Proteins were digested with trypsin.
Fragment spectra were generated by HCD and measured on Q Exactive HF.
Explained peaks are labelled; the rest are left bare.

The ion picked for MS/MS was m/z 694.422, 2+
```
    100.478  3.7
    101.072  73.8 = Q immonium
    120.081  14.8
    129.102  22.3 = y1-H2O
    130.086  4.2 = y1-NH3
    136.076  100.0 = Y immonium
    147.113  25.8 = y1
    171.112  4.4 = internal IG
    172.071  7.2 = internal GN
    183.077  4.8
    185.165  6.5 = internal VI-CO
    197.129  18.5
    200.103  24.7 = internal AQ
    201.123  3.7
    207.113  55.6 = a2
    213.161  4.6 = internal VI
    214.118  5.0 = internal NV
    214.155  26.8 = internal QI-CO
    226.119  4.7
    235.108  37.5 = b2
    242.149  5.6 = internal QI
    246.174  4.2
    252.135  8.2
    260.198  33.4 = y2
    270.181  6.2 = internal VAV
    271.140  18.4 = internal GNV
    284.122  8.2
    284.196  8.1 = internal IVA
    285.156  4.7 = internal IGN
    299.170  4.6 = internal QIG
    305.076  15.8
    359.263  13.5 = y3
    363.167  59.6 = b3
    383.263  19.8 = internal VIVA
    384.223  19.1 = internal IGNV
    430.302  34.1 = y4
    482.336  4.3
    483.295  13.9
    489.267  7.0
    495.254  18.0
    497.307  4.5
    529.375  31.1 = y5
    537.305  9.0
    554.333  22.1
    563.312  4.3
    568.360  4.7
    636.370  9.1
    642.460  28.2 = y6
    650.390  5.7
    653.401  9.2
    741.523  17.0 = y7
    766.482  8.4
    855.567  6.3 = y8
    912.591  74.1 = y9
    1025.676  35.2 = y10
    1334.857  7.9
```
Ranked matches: {"YAQIGNVIVAVIK": 0.99}
Chemical formula: C65H110N16O17 | Calculated monoisotopic mass: 1386.8235 Da | Matched intensity: 79% | Cleavages seen: 11 of 12 | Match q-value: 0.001 | Neutral mass: 1386.829 Da